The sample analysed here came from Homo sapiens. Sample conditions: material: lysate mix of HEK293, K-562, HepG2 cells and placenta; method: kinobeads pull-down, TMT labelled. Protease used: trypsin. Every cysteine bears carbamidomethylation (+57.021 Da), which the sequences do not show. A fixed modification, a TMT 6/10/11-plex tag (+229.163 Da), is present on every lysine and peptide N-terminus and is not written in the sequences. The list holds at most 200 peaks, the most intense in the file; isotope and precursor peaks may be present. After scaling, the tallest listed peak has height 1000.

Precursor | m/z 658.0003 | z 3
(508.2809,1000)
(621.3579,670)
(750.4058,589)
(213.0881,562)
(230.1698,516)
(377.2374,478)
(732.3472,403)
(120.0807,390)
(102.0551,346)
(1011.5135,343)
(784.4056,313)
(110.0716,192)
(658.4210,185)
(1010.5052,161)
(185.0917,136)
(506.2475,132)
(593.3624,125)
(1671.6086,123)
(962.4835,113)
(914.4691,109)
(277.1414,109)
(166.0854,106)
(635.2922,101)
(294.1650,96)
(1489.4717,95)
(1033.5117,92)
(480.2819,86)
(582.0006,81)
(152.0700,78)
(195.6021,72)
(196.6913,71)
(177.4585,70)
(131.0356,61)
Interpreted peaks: 102.06: imm(E), 110.07: imm(H), 120.08: imm(F), 166.09: y(1), 185.09: internal PD-CO, 213.09: internal PD, 230.17: tag ion, 294.17: internal HR, 377.24: b(1), 480.28: a(2), 506.25: internal HRPD, 508.28: b(2), 593.36: a(3), 621.36: b(3), 750.41: b(4), 784.41: y(6), 962.48: b(6), 1010.51: y(8)
Candidate: FMLEPDPEHRPDIF
Est. probability: 99%
Mods: only the fixed ones | Calculated monoisotopic mass: 1970.9763 Da | Precursor mass error: +1.4 ppm | Backbone bonds with an ion: 7 of 13 | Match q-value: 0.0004 | From protein: BMP-2-inducible protein kinase (BMP2K, Q9NSY1) | Position in protein: 296-309 | Specificity: one end was not made by the enzyme | Residues whose order the peaks leave open: P5-D6, P7-E8, H9-I13